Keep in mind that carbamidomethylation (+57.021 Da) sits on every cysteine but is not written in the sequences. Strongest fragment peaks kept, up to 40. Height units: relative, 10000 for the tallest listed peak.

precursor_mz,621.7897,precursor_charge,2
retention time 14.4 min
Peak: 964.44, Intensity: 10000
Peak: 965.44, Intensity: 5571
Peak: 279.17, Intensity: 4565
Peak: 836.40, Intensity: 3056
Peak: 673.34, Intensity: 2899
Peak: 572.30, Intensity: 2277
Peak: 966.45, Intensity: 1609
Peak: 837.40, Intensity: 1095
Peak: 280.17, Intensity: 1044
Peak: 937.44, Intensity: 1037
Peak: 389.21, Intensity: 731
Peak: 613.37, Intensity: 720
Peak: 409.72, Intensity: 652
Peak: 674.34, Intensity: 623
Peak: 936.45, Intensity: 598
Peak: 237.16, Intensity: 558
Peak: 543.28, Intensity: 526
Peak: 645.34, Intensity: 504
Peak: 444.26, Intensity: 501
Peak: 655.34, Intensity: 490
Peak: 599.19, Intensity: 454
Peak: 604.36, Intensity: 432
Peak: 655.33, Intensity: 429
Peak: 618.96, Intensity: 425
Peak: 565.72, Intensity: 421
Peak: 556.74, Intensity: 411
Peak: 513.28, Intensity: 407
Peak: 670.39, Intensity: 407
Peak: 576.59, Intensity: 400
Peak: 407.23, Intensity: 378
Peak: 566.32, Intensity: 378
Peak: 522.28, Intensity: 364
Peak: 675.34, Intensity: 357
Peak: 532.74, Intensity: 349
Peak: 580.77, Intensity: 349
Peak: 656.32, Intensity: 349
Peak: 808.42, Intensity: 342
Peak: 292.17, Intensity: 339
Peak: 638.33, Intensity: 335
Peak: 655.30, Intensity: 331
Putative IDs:
1) RADTQTYQPY (very high)
Modified residues: none; Calculated monoisotopic mass: 1241.5677 Da; Precursor mass error: -2.3 ppm; Species: Homo sapiens; Measured neutral mass: 1241.565 Da
Fragment matches:
- y2, 279.17
- y3-H2O, 389.21
- y3, 407.23
- b4, 444.26
- b5, 572.30
- a6, 645.34
- b6-H2O, 655.34
- b6, 673.34
- b6 isotope, 674.34
- a7, 808.42
- b7, 836.40
- b7 isotope, 837.40
- a8, 936.45
- b8, 964.44
- b8 isotope, 965.44

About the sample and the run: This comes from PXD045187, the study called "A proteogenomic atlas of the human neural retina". organism=Homo sapiens. Proteogenomic atlas of the healthy human neural retina, combining long-read RNA sequencing, whole-genome sequencing and shotgun proteomics to find novel transcript and protein isoforms. Neural retina from three donors without visual impairment was digested with several proteases to maximise coverage and searched against a custom database of predicted novel open reading frames. Sample details: material: neural retina; clinical group: healthy (no visual impairment). Proteins were proteolysed with chymotrypsin. Instrument: timsTOF Pro 2. Fragment masses are of low resolution, good to about 0.5 m/z.